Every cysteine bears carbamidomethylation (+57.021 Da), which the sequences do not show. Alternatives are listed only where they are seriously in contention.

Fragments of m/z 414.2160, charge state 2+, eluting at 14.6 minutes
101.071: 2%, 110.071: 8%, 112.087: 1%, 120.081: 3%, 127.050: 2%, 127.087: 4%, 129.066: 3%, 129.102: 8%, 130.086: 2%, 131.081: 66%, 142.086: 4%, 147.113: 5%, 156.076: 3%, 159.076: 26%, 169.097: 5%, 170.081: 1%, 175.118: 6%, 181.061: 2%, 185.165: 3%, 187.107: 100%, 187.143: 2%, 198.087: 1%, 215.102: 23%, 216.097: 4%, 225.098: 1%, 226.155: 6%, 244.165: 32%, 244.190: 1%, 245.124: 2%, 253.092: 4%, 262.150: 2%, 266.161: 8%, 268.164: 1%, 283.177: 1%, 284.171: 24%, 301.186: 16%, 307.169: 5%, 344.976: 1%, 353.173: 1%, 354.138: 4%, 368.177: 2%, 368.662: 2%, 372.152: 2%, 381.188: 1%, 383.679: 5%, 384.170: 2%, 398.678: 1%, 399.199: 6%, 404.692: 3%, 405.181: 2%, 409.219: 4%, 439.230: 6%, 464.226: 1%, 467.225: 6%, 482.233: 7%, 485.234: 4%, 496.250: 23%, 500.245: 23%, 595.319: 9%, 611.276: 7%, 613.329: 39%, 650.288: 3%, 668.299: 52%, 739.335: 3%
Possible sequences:
1. DVITDHK (0.99)
Elemental formula: C35H58N10O13
Monoisotopic mass: 826.4185 Da
Explained intensity: 47%
Backbone bonds with an ion: 5 of 6
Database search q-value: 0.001
Assigned peaks: [(110.071, "Imm-H"), (129.102, "y1-H2O+"), (130.086, "y1-NH3+"), (147.113, "y1+"), (187.107, "a2+"), (215.102, "b2+"), (225.098, "int DH-CO"), (253.092, "int DH"), (266.161, "y2-H2O+"), (284.171, "y2+"), (307.169, "y5++"), (354.138, "int TDH"), (381.188, "y3-H2O+"), (399.199, "y3+"), (467.225, "int ITDH"), (482.233, "y4-H2O+"), (500.245, "y4+"), (595.319, "y5-H2O+"), (613.329, "y5+")]
Apparently also in the isolation window: SAGDSFSR (2+, m/z 413.69): b2+ 159.076, y1+ 175.118, b3+ 216.097, y2+ 262.150, y3+ 409.219, y4+ 496.250, y5+ 611.276, y6+ 668.299, y7+ 739.335

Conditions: The origin of the sample is Marchantia polymorpha. Conditions of this sample: run type: fraction series; material: thallus with rhizoids; pooled conditions: Tak-1, Tak-2, Mpfer-1, Mpmri-1; extract: strong cation exchange fractionation; fraction: SCX fraction 6. The protease here was trypsin. The measurements used Q Exactive Plus as the mass spectrometer and HCD for fragmentation.